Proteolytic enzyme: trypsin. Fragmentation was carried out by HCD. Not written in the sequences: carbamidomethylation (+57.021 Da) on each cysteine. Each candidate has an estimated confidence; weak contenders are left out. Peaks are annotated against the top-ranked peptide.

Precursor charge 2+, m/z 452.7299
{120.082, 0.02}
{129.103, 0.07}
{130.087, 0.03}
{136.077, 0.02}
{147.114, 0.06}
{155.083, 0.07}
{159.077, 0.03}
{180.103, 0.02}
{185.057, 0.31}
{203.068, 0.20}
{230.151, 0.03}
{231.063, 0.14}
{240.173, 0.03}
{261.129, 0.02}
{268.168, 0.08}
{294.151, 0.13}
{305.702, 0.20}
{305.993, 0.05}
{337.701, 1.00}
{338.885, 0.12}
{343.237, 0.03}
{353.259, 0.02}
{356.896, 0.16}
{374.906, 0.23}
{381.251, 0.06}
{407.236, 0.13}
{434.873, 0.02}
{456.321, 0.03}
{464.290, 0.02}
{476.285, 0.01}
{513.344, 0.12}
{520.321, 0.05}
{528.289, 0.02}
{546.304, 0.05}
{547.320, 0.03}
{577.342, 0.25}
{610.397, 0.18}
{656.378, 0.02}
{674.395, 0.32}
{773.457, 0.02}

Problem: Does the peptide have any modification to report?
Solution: Yes. Modification entry: oxidation on M7.

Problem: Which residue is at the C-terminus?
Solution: K, that is, lysine.

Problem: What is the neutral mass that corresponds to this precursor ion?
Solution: M = (m/z − 1.00728) × 2 = 903.445 Da.

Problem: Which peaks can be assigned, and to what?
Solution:
* 147.114 = y1
* 294.151 = y2
* 407.236 = y3
* 520.321 = y4
* 577.342 = y5
* 674.395 = y6
* 337.701 = y6++
* 231.063 = b2
* 129.103 = y1-H2O
* 130.087 = y1-NH3
* 230.151 = y2-CH4SO
* 343.237 = y3-CH4SO
* 456.321 = y4-CH4SO
* 513.344 = y5-CH4SO
* 610.397 = y6-CH4SO
* 305.702 = y6-CH4SO++
* 203.068 = a2
* 155.083 = int(PG)
* 261.129 = int(IM(+15.99))
* 268.168 = int(PGI)
* 381.251 = int(PGII)
* 528.289 = int(PGIIM(+15.99))

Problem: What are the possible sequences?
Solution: DDPGIIM(+15.99)K
Assignment confidence: 99%

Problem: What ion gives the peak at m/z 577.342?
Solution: At m/z 577.342 the ion is y5, which denotes the last 5 residues (GIIMK), charge 1+.

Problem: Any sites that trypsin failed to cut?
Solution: Missed sites: 0.

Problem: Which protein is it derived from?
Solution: FGFR1 oncogene partner 2 (FGFR1OP2, Q9NVK5), residues 118 to 125.